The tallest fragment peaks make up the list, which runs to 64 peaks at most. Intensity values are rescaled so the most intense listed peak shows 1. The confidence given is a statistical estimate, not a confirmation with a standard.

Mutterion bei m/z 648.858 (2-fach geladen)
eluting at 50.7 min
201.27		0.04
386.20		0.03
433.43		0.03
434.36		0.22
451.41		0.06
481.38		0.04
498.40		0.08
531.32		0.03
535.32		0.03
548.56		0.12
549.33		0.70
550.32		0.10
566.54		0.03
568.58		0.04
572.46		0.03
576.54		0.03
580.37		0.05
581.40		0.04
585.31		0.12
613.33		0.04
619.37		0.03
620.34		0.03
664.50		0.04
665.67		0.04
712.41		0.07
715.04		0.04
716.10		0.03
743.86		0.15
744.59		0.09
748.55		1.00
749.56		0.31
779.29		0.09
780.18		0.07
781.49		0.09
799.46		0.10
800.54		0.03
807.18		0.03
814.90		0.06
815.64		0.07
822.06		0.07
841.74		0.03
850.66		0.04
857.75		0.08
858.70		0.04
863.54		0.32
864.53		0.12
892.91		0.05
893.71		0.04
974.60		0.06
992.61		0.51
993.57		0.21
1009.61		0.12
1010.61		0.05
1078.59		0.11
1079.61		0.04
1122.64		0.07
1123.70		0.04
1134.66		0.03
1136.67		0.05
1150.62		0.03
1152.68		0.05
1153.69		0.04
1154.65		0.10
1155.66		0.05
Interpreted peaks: b1 at 434.36, y4-17 at 481.38, y4 at 498.40, b2-18 at 531.32, b2 at 549.33, b2 isotope at 550.32, y5 at 585.31, b3 at 712.41, y6 at 748.55, y6 isotope at 749.56, b4-18 at 781.49, b4 at 799.46, b4 isotope at 800.54, y7 at 863.54, y7 isotope at 864.53, b6 at 1009.61, b6 isotope at 1010.61, b7 at 1122.64, b7 isotope at 1123.70
First choice: (+304.21)-EDYSPLIR
How sure: confident, 99%
Competing matches: none found
Elemental formula: C51[13C]7H93N14[15N]O18
Monoisotopic mass: 1295.7028 Da
Intensity explained: 55%
Bond coverage: 6 of 7
Protein: Ubiquitin-protein ligase E3A (Ube3a, A0ABK0L068)

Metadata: The sample is from Rattus rattus. Sample conditions: material: INS-1E insulinoma cells; strain: INS-1E. The digesting enzyme was trypsin. Spectra were recorded on LTQ Orbitrap Velos using CID fragmentation. Expect fragment mass errors of up to 0.5 m/z.